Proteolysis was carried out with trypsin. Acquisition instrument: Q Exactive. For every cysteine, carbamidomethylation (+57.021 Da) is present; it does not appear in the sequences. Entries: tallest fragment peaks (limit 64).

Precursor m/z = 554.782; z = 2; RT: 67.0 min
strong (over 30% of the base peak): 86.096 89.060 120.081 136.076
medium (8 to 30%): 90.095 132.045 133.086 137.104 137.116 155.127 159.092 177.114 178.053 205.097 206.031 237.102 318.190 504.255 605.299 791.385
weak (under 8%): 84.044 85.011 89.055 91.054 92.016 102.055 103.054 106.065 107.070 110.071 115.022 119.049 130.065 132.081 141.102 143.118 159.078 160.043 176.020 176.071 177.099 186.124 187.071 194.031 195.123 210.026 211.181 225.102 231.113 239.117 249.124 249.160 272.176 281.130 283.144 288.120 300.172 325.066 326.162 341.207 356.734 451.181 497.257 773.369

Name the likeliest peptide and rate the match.
FGIWTGEYK[Label:13C(6)15N(2)] (0.99)

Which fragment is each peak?
86.096: imm L/I | 120.081: imm F | 136.076: imm Y | 159.092: imm W | 318.190: y2+ | 205.097: b2+ | 137.116: y1-H2O+ | 155.127: y1+ | 605.299: b5+ | 791.385: b7+ | 504.255: b4+ | 84.044: imm E-H2O | 102.055: imm E | 288.120: int TGE | 159.078: int TG | 300.172: b3-H2O+ | 177.099: a2+ | 451.181: int TGEY | 187.071: int GE | 773.369: b7-H2O+

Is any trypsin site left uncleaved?
Zero missed sites.

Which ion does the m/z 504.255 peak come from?
Ion b4+ is the peak at m/z 504.255: the first 4 residues (FGIW), charge 1+.